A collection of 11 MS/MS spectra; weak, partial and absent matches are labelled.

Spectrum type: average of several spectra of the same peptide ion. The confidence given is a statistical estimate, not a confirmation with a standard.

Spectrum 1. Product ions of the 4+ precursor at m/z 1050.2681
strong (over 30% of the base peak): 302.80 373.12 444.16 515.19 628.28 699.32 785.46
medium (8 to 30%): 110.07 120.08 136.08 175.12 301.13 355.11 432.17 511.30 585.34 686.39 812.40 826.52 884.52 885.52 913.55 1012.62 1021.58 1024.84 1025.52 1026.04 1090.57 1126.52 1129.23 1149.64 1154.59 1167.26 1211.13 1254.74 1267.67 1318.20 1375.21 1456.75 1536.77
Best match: C(+39.99)TQAALALAELC(+57.02)YN(+0.98)TLLEEGEKAMLAAEQHVVTPALER
Assignment confidence: 90%
Mods: cyclised carbamidomethylation on C1, carbamidomethylation on C12 and deamidation on N14; Calculated monoisotopic mass: 4197.0432 Da; Backbone bonds with an ion: 17 of 37; Order not fixed by the main ion series: C1-Q3, A9-N14, E18-E28, P34-E37
Annotation: immonium H 110.07; immonium Y 136.08; y1 175.12; b3-H2O 355.11; b3 373.12; b4 444.16; y9^2 511.30; b5 515.19; y5 585.34; b6 628.28; y6 686.39; b7 699.32; y7 785.46; b8 812.40; y8 884.52; y9 1021.58; y10 1149.64; y21^2 1154.59; y31^3 1167.26; y22^2 1211.13; y23^2 1267.67; y24^2 1318.20

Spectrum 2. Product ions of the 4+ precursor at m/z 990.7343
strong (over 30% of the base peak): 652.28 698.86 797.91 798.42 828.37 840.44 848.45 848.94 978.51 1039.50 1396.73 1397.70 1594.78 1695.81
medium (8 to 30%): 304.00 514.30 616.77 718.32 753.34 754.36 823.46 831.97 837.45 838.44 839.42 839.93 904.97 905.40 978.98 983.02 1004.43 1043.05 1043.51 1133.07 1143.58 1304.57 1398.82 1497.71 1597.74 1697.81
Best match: DLC(+57.02)KSDDAVGGNAMAVASLEFITPTPFISDKYANSVR
Assignment confidence: 90%
Mods: carbamidomethylation on C3; Calculated monoisotopic mass: 3958.9081 Da; Backbone bonds with an ion: 14 of 36; Order not fixed by the main ion series: D1-A8, G10-N12, M14-A15, V16-L19, P26-I28, S29-D30, K31-R37
Annotation: b12^2 616.77; b13^2 652.28; y12^2 698.86; b15^2 753.34; y14^2 797.91; y14^2+i 798.42; y7 837.45; y15-H2O^2 839.42; y15-NH3^2 839.93; y15-NH3^2+i 840.44; y15^2 848.45; y16^2 904.97; b8 905.40; y17^2 978.51; b9 1004.43; y9 1039.50; y18^2 1043.05; b22^2 1133.07; y12 1396.73; y13 1497.71; y14 1594.78; y15 1695.81

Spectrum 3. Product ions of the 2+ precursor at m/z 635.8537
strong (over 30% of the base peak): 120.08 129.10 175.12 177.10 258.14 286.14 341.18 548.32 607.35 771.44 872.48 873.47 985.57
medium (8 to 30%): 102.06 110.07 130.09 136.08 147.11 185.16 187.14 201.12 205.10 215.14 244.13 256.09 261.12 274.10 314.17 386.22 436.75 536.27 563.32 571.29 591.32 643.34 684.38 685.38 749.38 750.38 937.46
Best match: DGIITPERLEK
Assignment confidence: 90%
Mods: none; Calculated monoisotopic mass: 1269.6929 Da; Backbone bonds with an ion: 4 of 10; Order not fixed by the main ion series: D1-I3, P6-E10
Annotation: immonium E 102.06; y1-H2O 129.10; y1-NH3 130.09; y1 147.11; a3 258.14; b3 286.14; y6^2 386.22; y7^2 436.75; y6 771.44; y7 872.48; y7+i 873.47; y8 985.57

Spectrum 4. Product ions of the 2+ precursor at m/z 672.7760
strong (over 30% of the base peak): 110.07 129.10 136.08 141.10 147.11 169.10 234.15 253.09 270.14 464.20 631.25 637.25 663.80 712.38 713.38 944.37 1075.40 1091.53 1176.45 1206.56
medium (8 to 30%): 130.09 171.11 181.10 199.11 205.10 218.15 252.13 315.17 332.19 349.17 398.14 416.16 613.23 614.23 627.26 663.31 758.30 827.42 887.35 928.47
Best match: APTMGEMYN(+0.98)DSK
Assignment confidence: 99%
Mods: deamidation on N9; Calculated monoisotopic mass: 1343.5374 Da; Backbone bonds with an ion: 11 of 11; Order not fixed by the main ion series: none
Annotation: y1-H2O 129.10; y1-NH3 130.09; immonium Y 136.08; a2 141.10; y1 147.11; b2 169.10; int(PT-CO) 171.11; int(PT-H2O) 181.10; int(PT) 199.11; y2 234.15; b3-H2O 252.13; b3 270.14; y3 349.17; y4 464.20; y5 627.26; y11^2 637.25; y6 758.30; y7 887.35; y8 944.37; y9 1075.40; y10 1176.45

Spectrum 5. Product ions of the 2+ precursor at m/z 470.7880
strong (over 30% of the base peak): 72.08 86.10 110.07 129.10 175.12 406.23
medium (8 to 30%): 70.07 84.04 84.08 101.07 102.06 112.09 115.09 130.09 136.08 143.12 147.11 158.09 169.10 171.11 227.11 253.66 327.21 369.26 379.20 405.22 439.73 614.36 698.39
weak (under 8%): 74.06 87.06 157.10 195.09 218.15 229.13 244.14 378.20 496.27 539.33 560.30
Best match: AVRPQLTR
Assignment confidence: 90%
Mods: none; Calculated monoisotopic mass: 939.5614 Da; Backbone bonds with an ion: 3 of 7; Order not fixed by the main ion series: A1-V2, P4-T7
Annotation: immonium P 70.07; immonium V 72.08; immonium T 74.06; immonium Q-NH3 84.04; immonium L/I 86.10; immonium Q 101.07; immonium R-NH3 112.09; a2 143.12; y1-NH3 158.09; b2 171.11; y1 175.12; b3 327.21; y5 614.36

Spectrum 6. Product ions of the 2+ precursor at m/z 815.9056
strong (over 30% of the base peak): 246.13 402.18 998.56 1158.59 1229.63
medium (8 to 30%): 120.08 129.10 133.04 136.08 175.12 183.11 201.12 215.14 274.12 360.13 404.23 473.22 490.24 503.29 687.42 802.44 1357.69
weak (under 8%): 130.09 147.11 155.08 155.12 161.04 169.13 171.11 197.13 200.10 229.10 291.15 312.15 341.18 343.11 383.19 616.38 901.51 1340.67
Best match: C(+57.02)IQAC(+57.02)PVDAIVGATR
Assignment confidence: 99%
Mods: carbamidomethylation on C1 and carbamidomethylation on C5; Calculated monoisotopic mass: 1629.7967 Da; Backbone bonds with an ion: 11 of 14; Order not fixed by the main ion series: C1-I2, G12-T14
Annotation: a1 133.04; int(PV-CO) 169.13; y1 175.12; int(PV) 197.13; int(QA) 200.10; a2 246.13; b2 274.12; int(PVD) 312.15; int(QAC(+57.02)) 360.13; int(PVDA) 383.19; b3 402.18; y4 404.23; b4 473.22; y5 503.29; y6 616.38; y7 687.42; y8 802.44; y9 901.51; y10 998.56; y11 1158.59; y12 1229.63; y13-NH3 1340.67; y13 1357.69

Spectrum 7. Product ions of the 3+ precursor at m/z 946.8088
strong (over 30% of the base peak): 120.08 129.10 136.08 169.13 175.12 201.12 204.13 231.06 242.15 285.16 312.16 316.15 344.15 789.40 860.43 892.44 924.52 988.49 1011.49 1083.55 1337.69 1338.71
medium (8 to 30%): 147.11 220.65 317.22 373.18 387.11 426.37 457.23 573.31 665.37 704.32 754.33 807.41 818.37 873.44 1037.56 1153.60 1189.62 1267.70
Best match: DDLLEVAM(+15.99)ELENIALNDPYFIEKK
Assignment confidence: 90%
Mods: oxidation on M8; Calculated monoisotopic mass: 2837.4045 Da; Backbone bonds with an ion: 7 of 23; Order not fixed by the main ion series: E5-I13, A14-L15, N16-D17, P18-K23
Annotation: immonium F 120.08; y1-H2O 129.10; immonium Y 136.08; y1 147.11; b2 231.06; a3 316.15; b3 344.15; b4 457.23; y7 924.52; y9 1153.60; y11 1337.69

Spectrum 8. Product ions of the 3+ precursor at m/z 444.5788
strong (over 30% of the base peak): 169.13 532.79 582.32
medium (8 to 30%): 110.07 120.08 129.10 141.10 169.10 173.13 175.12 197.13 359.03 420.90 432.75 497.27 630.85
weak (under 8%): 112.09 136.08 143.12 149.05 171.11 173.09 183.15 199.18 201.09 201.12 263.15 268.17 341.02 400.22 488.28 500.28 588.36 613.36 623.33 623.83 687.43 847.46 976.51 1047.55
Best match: APVAESFIWRR
Assignment confidence: 99%
Mods: none; Calculated monoisotopic mass: 1330.7146 Da; Backbone bonds with an ion: 6 of 10; Order not fixed by the main ion series: S6-R10
Annotation: immonium R-NH3 112.09; immonium F 120.08; a2 141.10; int(VA-CO) 143.12; b2 169.10; int(PV-CO) 169.13; int(VA) 171.11; int(AE-CO) 173.09; y1 175.12; int(PV) 197.13; int(AE) 201.09; b3 268.17; y10^3 420.90; y6^2 432.75; y7^2 497.27; y3-NH3 500.28; y8^2 532.79; y9^2 582.32; y4-NH3 613.36; y10^2 630.85; y6-NH3 847.46; y7-NH3 976.51; y8-NH3 1047.55

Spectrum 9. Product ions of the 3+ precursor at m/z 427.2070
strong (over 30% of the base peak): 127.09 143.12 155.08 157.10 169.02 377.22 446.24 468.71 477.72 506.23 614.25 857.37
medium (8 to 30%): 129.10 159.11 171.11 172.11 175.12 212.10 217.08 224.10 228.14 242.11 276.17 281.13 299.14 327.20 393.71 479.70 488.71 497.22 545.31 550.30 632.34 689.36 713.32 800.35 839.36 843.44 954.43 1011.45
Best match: DEAGGNWKQFK
Assignment confidence: 60%
Annotation: y1-H2O 129.10; a2 217.08; y2-H2O 276.17

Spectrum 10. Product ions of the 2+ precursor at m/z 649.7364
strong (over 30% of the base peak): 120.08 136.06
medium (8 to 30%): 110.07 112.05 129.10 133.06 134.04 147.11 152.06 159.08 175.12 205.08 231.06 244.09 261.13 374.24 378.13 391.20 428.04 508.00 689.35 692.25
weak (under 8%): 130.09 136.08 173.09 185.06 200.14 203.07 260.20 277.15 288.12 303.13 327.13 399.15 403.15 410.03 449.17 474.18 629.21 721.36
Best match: DDFANETADDAD
Assignment confidence: 99%
Mods: none; Calculated monoisotopic mass: 1297.4582 Da; Backbone bonds with an ion: 6 of 11; Order not fixed by the main ion series: N5-E6, T7-D10
Annotation: immonium F 120.08; y1 134.04; a2 203.07; y2 205.08; b2 231.06; int(TAD) 288.12; b3 378.13; int(TADD) 403.15; b4 449.17; b6 692.25

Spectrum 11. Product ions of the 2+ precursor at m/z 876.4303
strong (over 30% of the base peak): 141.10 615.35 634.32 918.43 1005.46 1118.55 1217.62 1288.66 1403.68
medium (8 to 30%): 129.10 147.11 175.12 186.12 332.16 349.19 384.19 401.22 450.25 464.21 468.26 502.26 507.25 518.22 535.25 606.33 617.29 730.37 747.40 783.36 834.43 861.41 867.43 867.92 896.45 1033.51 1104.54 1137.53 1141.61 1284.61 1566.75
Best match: C(+57.02)GFGLIAHIEGEPSHK
Assignment confidence: 90%
Mods: carbamidomethylation on C1; Calculated monoisotopic mass: 1750.8461 Da; Backbone bonds with an ion: 7 of 15; Order not fixed by the main ion series: C1-L5, E10-E12, P13-H15
Annotation: y1-H2O 129.10; y1 147.11; y4-H2O 450.25; y4 468.26; y7 783.36; prec-H2O^2 867.43; prec-NH3^2 867.92; y8 896.45; y9 1033.51; y10 1104.54; y11 1217.62; b12 1284.61

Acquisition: The biological source of the sample is Escherichia coli. The experiment used HCD for fragmentation.